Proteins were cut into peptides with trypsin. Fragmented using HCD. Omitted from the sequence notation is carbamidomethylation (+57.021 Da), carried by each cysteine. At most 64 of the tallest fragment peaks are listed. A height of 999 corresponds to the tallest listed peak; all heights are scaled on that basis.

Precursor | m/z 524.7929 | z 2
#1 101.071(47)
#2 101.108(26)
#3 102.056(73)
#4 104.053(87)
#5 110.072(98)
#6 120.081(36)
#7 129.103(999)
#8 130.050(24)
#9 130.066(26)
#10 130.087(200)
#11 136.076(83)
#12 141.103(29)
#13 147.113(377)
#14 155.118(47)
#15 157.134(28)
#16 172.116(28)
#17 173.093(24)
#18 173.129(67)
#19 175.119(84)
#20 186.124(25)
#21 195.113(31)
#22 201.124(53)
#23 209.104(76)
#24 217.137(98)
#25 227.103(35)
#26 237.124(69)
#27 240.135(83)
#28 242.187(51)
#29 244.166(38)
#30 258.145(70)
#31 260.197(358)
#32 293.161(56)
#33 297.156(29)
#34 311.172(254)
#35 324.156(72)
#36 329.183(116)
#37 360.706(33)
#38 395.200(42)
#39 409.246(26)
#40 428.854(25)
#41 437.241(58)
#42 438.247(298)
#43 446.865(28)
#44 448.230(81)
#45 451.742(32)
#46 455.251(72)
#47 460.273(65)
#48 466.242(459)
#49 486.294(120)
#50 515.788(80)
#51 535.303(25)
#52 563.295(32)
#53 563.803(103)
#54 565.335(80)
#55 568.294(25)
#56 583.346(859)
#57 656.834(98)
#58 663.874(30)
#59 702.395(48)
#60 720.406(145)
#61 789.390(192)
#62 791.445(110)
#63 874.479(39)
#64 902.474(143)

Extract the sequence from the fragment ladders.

Neutral mass 1047.571 Da (precursor m/z 524.7929, 2+).

y ladder from the C-terminus, baseline water + proton = 19.018:
y1 147.113: +128.095 = K
y2 260.197: +113.084 = L/I
y4 486.294: +226.097 = possibly E + P (order not shown)
y5 583.346: +97.052 = P
y6 720.406: +137.060 = H
y7 791.445: +71.039 = A
Mass difference, last y ion to MH+: 257.13 = possibly A + W, or E + K, or R + T (order not shown)

b series, read from the N-terminus, starting from a proton (1.007):
b1 130.050: +129.043 = a gap consistent with E
b2 258.145: +128.095 = K
b3 329.183: +71.038 = A
b4 466.242: +137.059 = H
b5 563.295: +97.053 = P
b7 789.390: +226.095 = possibly E + P (order not shown)
b8 902.474: +113.084 = L/I
What remains between the final b ion and the whole peptide (MH+, less water)? 128.09 = K

Result: (129.043 Da)KAHP(226.095 Da)LK, incomplete where a mass is shown. Leu and Ile weigh the same, so both are written L.

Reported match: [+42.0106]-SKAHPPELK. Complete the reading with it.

[+42.0106]-S accounts for the 129.043 gap (calc. 129.043).
PE accounts for the 226.095 gap (calc. 226.095).
Peptide mass: 1047.571 Da (calculated).

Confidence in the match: near certain
Ions assigned:
| m/z | ion |
|---|---|
| 101.11 | imm. K |
| 102.06 | a1 |
| 110.07 | imm. H |
| 129.10 | y1-H2O |
| 130.05 | b1 |
| 130.09 | y1-NH3 |
| 147.11 | y1 |
| 195.11 | PP internal |
| 209.10 | AH internal |
| 227.10 | PE internal |
| 240.14 | b2-H2O |
| 242.19 | y2-H2O |
| 258.15 | b2 |
| 260.20 | y2 |
| 311.17 | b3-H2O |
| 324.16 | PPE internal |
| 329.18 | b3 |
| 360.71 | y6++ |
| 395.20 | b7++ |
| 437.24 | PPEL internal |
| 438.25 | a4 |
| 448.23 | b4-H2O |
| 451.74 | b8++ |
| 460.27 | y8++ |
| 466.24 | b4 |
| 486.29 | y4 |
| 515.79 | p-H2O++ |
| 535.30 | a5 |
| 563.30 | b5 |
| 565.34 | y5-H2O |
| 583.35 | y5 |
| 702.40 | y6-H2O |
| 720.41 | y6 |
| 789.39 | b7 |
| 791.45 | y7 |
| 874.48 | a8 |
| 902.47 | b8 |